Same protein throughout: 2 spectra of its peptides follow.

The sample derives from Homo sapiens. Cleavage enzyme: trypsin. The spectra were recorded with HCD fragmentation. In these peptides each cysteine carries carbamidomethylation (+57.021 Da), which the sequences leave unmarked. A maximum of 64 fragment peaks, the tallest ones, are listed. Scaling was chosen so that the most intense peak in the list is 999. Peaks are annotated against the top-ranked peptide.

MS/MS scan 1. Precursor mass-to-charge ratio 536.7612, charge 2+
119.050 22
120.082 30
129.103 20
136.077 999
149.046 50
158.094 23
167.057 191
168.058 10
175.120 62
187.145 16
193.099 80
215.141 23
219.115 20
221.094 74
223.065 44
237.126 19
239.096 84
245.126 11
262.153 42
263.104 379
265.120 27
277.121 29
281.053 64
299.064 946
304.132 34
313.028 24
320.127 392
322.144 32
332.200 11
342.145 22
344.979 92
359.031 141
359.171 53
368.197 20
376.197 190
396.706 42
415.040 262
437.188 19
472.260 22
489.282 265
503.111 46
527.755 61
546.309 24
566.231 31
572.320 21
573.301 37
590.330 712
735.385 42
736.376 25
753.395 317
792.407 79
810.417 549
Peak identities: imm(Y) at 136.077; y5 at 590.330; y7 at 810.417; b3 at 320.127; b2 at 263.104; y6 at 753.395; y4 at 489.282; y3 at 376.197; int. YG-28 at 193.099; y7-18 at 792.407; int. YG at 221.094; y1 at 175.120; precursor-18^2 at 527.755; y3-17 at 359.171; y6-18 at 735.385; y7-18^2 at 396.706; y2 at 262.153; y5-17 at 573.301; int. GYT-18 at 304.132; int. GYT at 322.144; b5-18 at 566.231; int. YT at 265.120; int. TI at 215.141; y1-17 at 158.094; y4-17 at 472.260; y5-18 at 572.320; y6-18^2 at 368.197; int. YT-28 at 237.126; int. TI-28 at 187.145; y2-17 at 245.126
Top candidate: (ac)-GYGYTINSR (0.99)

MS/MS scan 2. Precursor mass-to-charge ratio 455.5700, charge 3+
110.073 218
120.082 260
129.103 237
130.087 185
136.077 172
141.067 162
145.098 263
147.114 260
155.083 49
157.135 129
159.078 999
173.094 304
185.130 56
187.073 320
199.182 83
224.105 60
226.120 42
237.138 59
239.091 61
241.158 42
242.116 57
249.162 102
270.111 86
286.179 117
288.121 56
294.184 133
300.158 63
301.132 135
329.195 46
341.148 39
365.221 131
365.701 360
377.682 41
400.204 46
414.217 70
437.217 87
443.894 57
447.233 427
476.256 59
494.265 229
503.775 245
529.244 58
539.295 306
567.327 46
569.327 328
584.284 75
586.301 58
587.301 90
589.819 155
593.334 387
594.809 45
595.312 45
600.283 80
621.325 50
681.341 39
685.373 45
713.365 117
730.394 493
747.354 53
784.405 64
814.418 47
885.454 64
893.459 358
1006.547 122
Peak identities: a2 at 159.078; y6 at 730.394; y7^2 at 447.233; y5 at 593.334; y6^2 at 365.701; y7 at 893.459; b2 at 187.073; y9^2 at 539.295; int. AT at 173.094; int. AT-28 at 145.098; y1 at 147.114; imm(F) at 120.082; y8^2 at 503.775; y1-18 at 129.103; y4 at 494.265; imm(H) at 110.073; y1-17 at 130.087; imm(Y) at 136.077; y10^2 at 589.819; int. YH at 301.132; y2 at 294.184; y3 at 365.221; int. AL-28 at 157.135; y8 at 1006.547; int. TAL at 286.179; y6-17 at 713.365; int. HVEA at 437.217; b3-18 at 270.111; int. LYH at 414.217; int. VEA at 300.158; y4-18 at 476.256; int. HV at 237.138; int. YHVE at 529.244; b3 at 288.121; int. AL at 185.130; int. AT-18 at 155.083; int. YHV at 400.204; b7-18^2 at 377.682; b4-18 at 341.148
Top candidate: N(deam)ATALYHVEAFK (0.99)

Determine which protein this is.
Multiple inositol polyphosphate phosphatase 1 (MINPP1, Q9UNW1).

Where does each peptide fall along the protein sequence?
NATALYHVEAFK (242-253), GYGYTINSR (326-334).

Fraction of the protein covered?
Coverage = 21/487 residues = 4%.